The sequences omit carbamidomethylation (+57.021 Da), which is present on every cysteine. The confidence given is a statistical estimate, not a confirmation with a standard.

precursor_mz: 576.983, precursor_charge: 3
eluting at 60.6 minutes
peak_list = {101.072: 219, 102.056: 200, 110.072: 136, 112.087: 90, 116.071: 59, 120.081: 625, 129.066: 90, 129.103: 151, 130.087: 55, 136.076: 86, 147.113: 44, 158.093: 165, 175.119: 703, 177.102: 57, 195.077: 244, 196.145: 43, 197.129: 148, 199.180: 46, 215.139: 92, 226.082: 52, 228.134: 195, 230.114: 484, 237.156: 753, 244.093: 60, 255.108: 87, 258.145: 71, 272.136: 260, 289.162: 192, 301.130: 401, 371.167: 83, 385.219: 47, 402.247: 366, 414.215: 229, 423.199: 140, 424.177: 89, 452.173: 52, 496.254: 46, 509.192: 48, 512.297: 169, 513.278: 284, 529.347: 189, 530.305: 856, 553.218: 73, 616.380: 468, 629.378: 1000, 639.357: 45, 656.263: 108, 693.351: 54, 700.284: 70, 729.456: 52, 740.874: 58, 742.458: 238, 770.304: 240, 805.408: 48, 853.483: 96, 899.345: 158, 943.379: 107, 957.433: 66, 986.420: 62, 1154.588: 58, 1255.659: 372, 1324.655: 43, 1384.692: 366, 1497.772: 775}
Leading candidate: YHILTEQDLSGILAR 90%
Modifications: none; Elemental formula: C77H125N21O24; Monoisotopic mass: 1727.9206 Da; Share of listed intensity explained: 22%; Backbone bonds with an ion: 5 of 14; Observed mass: 1727.927 Da; Order taken from the database: Y1-H2, L4-L9, G11-A14
Assignments: 175.12 -> y1 | 616.38 -> y6 | 301.13 -> b2 | 414.22 -> b3 | 101.07 -> imm. Q | 102.06 -> imm. E | 529.35 -> y5 | 158.09 -> y1-NH3 | 110.07 -> imm. H | 112.09 -> imm. R-NH3 | 136.08 -> imm. Y

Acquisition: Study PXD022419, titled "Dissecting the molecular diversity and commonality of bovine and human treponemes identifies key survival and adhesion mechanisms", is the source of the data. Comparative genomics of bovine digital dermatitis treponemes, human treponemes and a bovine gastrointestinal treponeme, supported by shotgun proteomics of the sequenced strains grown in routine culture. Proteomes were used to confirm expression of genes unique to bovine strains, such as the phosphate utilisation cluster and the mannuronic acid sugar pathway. The sample: material: cell pellet. The digesting enzyme was trypsin. Spectra from Q Exactive.